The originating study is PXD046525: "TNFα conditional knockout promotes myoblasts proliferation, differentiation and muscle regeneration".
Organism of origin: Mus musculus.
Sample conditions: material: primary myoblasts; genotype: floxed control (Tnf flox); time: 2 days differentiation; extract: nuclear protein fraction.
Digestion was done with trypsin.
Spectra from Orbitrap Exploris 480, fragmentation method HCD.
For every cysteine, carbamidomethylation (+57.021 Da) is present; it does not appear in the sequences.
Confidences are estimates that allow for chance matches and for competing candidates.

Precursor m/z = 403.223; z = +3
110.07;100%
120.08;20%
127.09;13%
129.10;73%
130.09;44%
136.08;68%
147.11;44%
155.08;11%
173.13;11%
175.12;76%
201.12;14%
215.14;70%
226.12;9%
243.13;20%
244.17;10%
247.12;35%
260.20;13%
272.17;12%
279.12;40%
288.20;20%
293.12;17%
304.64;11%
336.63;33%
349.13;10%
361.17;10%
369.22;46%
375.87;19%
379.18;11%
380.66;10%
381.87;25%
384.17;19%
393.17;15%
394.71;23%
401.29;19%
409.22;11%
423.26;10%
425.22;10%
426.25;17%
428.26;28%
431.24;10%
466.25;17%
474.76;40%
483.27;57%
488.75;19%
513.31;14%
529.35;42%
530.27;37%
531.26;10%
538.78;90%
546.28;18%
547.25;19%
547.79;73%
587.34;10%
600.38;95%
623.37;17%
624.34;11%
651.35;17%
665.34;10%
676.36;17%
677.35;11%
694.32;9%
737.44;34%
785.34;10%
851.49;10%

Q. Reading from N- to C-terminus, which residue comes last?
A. Arginine, R.

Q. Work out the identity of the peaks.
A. 110.07 [imm(H)]; 600.38 [y5]; 538.78 [y9-H2O^2+]; 175.12 [y1]; 547.79 [y9^2+]; 215.14 [a2]; 483.27 [y8^2+]; 369.22 [y6^2+]; 529.35 [y4]; 737.44 [y6]; 288.20 [y2]; 243.13 [b2]; 401.29 [y3]; 426.25 [y7^2+]; 851.49 [y7]

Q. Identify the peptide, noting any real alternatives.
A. {"LENNHAQLLR": "99%"}

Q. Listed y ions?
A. y1, y2, y3, y4, y5, y6, y7, y8 and y9.

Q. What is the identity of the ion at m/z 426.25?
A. m/z 426.25 = y7^2+; the last 7 residues (NHAQLLR), charge 2+.